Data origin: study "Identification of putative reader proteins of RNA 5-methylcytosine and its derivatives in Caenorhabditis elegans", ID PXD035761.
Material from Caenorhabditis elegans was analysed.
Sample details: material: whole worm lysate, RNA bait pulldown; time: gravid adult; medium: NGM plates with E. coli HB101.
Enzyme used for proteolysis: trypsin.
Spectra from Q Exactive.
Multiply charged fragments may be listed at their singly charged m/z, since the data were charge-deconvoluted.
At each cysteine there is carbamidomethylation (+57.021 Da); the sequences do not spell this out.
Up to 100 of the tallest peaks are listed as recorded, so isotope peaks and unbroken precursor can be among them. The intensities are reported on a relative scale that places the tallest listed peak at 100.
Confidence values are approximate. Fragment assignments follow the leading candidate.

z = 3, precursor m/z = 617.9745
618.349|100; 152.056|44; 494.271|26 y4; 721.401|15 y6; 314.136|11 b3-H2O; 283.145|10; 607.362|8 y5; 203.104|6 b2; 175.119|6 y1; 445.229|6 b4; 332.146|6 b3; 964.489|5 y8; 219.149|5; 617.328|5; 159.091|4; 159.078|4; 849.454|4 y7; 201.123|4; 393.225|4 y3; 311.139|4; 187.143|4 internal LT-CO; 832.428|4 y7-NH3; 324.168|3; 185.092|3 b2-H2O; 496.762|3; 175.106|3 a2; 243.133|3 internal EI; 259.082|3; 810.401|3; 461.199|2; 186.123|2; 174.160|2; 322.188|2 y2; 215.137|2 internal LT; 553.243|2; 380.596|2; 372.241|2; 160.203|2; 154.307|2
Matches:
1. TTEIIDNTDQNLTAFR | 0.99
Modified residues: none
Matched intensity: 36%
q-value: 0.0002
Protein: Pre-mRNA-splicing factor CWC22 homolog (let-858, Q17336)
Organism: Caenorhabditis elegans
Neutral mass: 1850.902 Da
Order taken from the database: I5-T8